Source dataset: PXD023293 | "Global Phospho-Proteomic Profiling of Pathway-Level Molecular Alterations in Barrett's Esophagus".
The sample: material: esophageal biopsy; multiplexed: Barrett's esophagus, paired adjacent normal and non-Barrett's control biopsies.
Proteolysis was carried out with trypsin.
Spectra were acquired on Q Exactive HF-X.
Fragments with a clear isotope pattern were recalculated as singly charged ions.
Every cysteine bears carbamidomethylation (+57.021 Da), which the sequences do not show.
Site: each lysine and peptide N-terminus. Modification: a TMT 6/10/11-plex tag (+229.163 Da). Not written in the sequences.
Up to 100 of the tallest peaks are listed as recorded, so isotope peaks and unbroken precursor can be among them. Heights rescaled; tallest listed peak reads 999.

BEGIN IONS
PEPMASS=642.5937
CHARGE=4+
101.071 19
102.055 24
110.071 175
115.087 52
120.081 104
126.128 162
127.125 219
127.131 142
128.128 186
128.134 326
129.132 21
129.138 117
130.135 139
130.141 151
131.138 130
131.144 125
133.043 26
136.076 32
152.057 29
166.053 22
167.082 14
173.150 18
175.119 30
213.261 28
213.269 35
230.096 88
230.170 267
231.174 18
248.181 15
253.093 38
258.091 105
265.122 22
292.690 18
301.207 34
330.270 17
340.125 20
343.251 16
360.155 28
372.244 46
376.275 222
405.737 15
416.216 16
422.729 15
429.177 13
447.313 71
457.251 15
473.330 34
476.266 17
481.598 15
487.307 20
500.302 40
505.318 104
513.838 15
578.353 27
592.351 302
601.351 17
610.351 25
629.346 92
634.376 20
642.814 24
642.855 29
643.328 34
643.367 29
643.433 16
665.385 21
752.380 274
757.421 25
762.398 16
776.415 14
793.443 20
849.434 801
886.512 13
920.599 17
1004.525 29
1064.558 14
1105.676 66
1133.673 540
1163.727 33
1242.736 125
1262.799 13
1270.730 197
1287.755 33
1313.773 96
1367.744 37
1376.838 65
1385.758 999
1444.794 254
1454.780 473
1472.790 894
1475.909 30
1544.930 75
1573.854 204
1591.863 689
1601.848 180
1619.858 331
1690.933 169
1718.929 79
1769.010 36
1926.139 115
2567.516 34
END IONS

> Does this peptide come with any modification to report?
No, there is none to report.

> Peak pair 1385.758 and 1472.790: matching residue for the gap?
The match is serine (S): gap 87.032, residue mass 87.032.

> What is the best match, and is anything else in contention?
* AAQEFKHDSFVPCSEK (confidence 99%)

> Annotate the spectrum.
101.071 immonium Q, 102.055 immonium E, 110.071 immonium H, 120.081 immonium F, 126.128 tag reporter, 127.125 tag reporter, 127.131 tag reporter, 128.128 tag reporter, 128.134 tag reporter, 129.132 tag reporter, 129.138 tag reporter, 130.135 tag reporter, 130.141 tag reporter, 131.138 tag reporter, 131.144 tag reporter, 133.043 immonium C(cam), 230.096 int. PC-CO, 230.170 intact tag, 231.174 intact tag iso1, 253.093 int. HD, 258.091 int. PC, 301.207 b1+, 340.125 int. HDS, 372.244 b2+, 376.275 y1+, 416.216 y5-H2O++, 487.307 y2-H2O+, 500.302 b3+, 505.318 y2+, 592.351 y3+, 601.351 a4+, 610.351 int. KHD, 629.346 b4+, 634.376 int. EFK, 752.380 y4+, 757.421 int. FKHD, 776.415 b5+, 849.434 y5+, 1105.676 a6+, 1133.673 b6+, 1242.736 a7+, 1270.730 b7+, 1367.744 b8-H2O+, 1385.758 b8+, 1444.794 a9+, 1454.780 b9-H2O+, 1472.790 b9+, 1591.863 a10+, 1601.848 b10-H2O+, 1619.858 b10+, 1690.933 a11+, 1718.929 b11+

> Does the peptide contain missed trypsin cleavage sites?
The number of missed sites is 1: after K6.

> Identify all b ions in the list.
b1, b2, b3, b4, b5, b6, b7, b8, b9, b10 and b11.

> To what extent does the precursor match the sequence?
Calculated m/z: 642.5937; error: -0.1 ppm.